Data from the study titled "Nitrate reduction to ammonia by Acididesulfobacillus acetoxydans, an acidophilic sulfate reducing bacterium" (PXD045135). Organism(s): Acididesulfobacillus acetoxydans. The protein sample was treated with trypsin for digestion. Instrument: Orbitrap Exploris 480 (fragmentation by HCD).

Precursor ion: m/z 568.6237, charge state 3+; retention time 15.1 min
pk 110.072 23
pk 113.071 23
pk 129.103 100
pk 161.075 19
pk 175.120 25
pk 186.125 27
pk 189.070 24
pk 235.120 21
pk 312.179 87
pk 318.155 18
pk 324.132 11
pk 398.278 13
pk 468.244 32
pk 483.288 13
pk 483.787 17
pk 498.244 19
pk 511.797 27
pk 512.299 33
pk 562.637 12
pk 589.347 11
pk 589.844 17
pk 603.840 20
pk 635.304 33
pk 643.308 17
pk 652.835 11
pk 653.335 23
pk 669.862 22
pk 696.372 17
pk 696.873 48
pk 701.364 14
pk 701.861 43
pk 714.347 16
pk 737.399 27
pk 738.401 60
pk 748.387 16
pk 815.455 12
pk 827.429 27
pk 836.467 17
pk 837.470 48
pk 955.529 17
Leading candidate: GMLPHNSLGAQM(ox)FRK picked at isotope +1
ID confidence: long shot
Lower-ranked matches: n/a
Measured neutral mass: 1702.849 Da (M+1 peak)
Peak labels: 110.072 -> Imm-H, 129.103 -> y1-H2O, 161.075 -> a2, 189.070 -> b2, 652.835 -> y11²⁺, 653.335 -> y11²⁺ isotope, 701.364 -> y12²⁺, 701.861 -> y12²⁺ isotope